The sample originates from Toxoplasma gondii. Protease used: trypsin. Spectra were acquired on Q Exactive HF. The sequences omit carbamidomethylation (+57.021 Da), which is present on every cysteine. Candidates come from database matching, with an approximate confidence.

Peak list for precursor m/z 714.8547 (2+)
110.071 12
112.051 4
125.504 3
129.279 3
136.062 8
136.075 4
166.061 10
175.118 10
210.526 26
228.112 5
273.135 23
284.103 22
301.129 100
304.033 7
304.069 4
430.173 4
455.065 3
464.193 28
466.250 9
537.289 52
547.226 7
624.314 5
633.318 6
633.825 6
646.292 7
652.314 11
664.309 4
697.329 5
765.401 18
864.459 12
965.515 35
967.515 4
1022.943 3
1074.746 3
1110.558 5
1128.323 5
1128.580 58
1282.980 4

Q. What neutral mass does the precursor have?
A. 1427.695 Da, i.e. (m/z − 1.00728) × 2.

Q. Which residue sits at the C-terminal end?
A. Arginine, written R.

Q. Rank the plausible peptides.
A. YHYTVIDAPGHR
Confidence in the match: 99%

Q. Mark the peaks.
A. 301.129 [b2+], 1128.580 [y10+], 537.289 [y5+], 965.515 [y9+], 464.193 [b3+], 273.135 [a2+], 765.401 [y7+], 864.459 [y8+], 110.071 [Imm-H], 652.314 [y6+], 175.118 [y1+], 466.250 [y4+], 646.292 [b5-H2O+], 547.226 [b4-H2O+], 633.825 [y11++ M+1], 633.318 [y11++], 1110.558 [y10-H2O+], 624.314 [y11-H2O++], 664.309 [b5+], 136.075 [Imm-Y]

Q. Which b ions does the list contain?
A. b2, b3 and b5.

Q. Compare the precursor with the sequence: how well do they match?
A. The calculated m/z comes out at 714.8546, for an error of +0.2 ppm.

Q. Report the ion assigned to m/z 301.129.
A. Identity of m/z 301.129: b2+ - the first 2 residues (YH), charge 1+.